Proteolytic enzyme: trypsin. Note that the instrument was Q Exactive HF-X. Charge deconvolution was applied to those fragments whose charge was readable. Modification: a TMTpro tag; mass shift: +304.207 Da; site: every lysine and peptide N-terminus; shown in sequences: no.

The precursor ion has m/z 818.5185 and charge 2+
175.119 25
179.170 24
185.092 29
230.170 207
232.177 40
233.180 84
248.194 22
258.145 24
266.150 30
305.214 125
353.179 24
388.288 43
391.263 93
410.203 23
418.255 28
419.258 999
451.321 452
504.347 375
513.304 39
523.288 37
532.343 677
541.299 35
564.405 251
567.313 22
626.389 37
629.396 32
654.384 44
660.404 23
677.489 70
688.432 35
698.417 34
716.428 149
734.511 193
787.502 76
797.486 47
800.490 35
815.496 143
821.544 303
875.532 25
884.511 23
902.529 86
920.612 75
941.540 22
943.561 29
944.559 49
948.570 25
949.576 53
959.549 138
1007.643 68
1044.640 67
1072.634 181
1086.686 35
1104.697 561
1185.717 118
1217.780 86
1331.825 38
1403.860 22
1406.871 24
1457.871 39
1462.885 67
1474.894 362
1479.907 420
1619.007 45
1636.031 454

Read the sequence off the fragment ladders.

The precursor ion (m/z 818.5185, charge 2+) has a neutral mass of 1635.022 Da.

y series read C-terminus first; origin at water plus a proton (19.018):
y1 451.321: +432.303 = K(+304.21)
y2 564.405: +113.084 = L/I
y3 677.489: +113.084 = L/I
y4 734.511: +57.022 = G
y5 821.544: +87.033 = S
y6 920.612: +99.068 = V
y7 1007.643: +87.031 = S
y8 1104.697: +97.054 = P
y9 1217.780: +113.083 = L/I
MH+ - last y ion: 418.25 = N with the terminal +304.21

b series from the N-terminal end, starting value H+ (1.007):
b1 419.258: +418.251 = N with the terminal +304.21
b2 532.343: +113.085 = L/I
b3 629.396: +97.053 = P
b4 716.428: +87.032 = S
b5 815.496: +99.068 = V
b6 902.529: +87.033 = S
b7 959.549: +57.020 = G
b8 1072.634: +113.085 = L/I
b9 1185.717: +113.083 = L/I
Whole peptide (MH+, less water) minus the last b ion: 432.30 = K(+304.21)

The peptide comes out as NLPSVSGLLK, calculated mass 1635.022 Da. Telling L from I takes more than these masses.

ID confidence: 99%
Fragment matches: b1 419.258, b2 532.343, y8 1104.697, precursor 1636.031, y1 451.321, a2 504.347, y5 821.544, y2 564.405, y4 734.511, b8 1072.634, b4 716.428, b5 815.496, b7 959.549, whole tag 305.214, b9 1185.717, a1 391.263, y9 1217.780, b6 902.529, a5 787.502, y6 920.612, y3 677.489, y7 1007.643, a8 1044.640, b5-H2O 797.486, y8-H2O 1086.686, internal PSVSGL 541.299, a4 688.432, b4-H2O 698.417, b3 629.396, internal PS 185.092, internal SGL 258.145, b6-H2O 884.511, b7-H2O 941.540